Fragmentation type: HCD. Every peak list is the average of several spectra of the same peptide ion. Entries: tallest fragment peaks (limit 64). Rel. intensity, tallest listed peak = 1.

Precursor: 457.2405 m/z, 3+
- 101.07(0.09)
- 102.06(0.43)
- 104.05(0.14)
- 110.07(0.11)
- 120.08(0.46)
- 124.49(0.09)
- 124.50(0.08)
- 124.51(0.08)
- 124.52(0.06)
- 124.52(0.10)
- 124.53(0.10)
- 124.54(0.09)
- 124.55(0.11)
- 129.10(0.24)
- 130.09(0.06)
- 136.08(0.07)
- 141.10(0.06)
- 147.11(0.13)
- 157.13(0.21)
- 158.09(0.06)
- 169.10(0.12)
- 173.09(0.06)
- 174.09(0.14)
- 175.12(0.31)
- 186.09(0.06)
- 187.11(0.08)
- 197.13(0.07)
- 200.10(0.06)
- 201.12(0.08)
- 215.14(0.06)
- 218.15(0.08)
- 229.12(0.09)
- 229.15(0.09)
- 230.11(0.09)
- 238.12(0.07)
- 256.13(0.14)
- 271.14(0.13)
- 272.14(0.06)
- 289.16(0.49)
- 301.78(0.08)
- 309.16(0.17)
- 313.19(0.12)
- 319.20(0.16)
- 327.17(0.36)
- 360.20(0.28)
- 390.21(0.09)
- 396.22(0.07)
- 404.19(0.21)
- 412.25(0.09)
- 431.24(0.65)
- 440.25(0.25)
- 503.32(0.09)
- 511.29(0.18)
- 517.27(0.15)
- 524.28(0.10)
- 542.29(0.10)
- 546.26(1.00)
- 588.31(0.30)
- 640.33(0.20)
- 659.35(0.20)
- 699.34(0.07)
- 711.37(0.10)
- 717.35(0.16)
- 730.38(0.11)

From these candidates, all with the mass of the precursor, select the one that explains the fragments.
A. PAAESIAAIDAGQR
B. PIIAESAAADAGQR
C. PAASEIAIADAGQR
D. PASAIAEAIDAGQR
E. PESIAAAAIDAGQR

D
Matched b and y ions: 9 for A, 5 for B, 9 for C, 13 for D and 8 for E.

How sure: 0.99
Fragment annotation: 101.07 is Imm-Q, 102.06 is Imm-E, 141.10 is a2, 158.09 is y1-NH3, 169.10 is b2, 175.12 is y1, 186.09 is int. GQ, 201.12 is int. ID-CO, 229.12 is int. ID, 230.11 is int. ASA, 238.12 is b3-H2O, 256.13 is b3, 309.16 is b4-H2O, 327.17 is b4, 360.20 is y3, 412.25 is a5, 431.24 is y4, 440.25 is b5, 511.29 is b6, 546.26 is y5, 640.33 is b7, 659.35 is y6, 711.37 is b8, 730.38 is y7